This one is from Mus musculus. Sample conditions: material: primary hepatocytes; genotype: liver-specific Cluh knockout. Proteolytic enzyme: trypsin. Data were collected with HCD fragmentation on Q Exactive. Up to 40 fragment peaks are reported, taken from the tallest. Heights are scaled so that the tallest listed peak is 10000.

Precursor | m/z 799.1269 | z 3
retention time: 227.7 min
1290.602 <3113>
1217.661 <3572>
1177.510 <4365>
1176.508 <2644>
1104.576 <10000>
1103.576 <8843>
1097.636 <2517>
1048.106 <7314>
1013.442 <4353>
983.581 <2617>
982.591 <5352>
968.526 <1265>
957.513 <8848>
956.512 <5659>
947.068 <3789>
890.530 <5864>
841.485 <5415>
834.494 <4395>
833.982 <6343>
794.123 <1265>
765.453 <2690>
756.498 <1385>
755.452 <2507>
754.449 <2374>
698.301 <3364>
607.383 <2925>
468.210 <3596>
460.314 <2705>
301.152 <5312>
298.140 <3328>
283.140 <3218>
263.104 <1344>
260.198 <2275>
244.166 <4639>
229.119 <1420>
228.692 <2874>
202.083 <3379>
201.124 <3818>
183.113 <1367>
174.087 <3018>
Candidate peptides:
1. NSVMAILHALELLLIRNYSPK: highly likely, 90%
Mods: none | Elemental formula: C109H183N29O29S | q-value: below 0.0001 | Source protein: N-fatty-acyl-amino acid synthase/hydrolase PM20D1 (Pm20d1, Q8C165) | Protein positions: 160-180 | Organism: Mus musculus | Measured neutral mass: 2394.359 Da | Order not fixed by the main ion series: N1-S2, A9-S19, P20-K21
Peaks accounted for: 1048.106 y18++, 833.982 y14++, 890.530 y15++, 982.591 y17++, 301.152 b3, 244.166 y2, 947.068 y16++, 202.083 b2, 283.140 b3-H2O, 174.087 a2, 765.453 y13++, 1097.636 y19++